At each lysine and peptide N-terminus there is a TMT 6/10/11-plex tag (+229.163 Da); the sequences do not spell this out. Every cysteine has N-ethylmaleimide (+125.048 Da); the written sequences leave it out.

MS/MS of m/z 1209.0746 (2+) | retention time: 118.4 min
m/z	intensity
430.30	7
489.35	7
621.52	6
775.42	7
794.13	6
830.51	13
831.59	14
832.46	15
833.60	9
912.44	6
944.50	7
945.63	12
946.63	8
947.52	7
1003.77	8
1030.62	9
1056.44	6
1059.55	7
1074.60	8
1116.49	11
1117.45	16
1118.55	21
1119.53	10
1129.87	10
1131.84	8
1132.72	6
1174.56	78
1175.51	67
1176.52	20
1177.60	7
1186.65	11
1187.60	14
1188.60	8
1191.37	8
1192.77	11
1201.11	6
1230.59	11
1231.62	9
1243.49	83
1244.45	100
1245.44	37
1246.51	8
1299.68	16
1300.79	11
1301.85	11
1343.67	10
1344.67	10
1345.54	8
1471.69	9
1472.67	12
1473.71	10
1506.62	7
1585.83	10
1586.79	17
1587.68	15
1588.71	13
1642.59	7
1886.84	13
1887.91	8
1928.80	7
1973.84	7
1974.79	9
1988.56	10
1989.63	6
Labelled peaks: 831.59 = y6, 1243.49 = y9 +PSC, 1642.59 = y12 +HFD, 430.30 = b2 +EA, 775.42 = b5 +PFT, 912.44 = b6 +H, 1174.56 = b8 +FD, 1586.79 = b11 +PSC, 794.13 = b11(2+), 1175.51 = b8+i, 1587.68 = b11+i
Assignment: EAPFTHFDPSCLFPACR, probability 90%
Formula: C108[13C]4H158N25[15N]O30S2
Mass error: +6.8 ppm
Bonds covered: 5 of 16
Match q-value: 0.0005
Protein: Carbonic anhydrase 3 (Ca3, P16015)
Residues: 172-188
Precursor neutral mass: 2416.135 Da
Residues the ladder does not order: E1-A2, P3-T5, F7-D8, P9-C11, L12-R17

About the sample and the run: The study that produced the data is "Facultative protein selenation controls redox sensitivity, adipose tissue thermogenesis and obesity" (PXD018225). Source organism: Mus musculus. Protease used: trypsin. Data were collected with CID fragmentation on LTQ Orbitrap Velos. Fragments were measured at unit resolution, so match them within 0.5 m/z.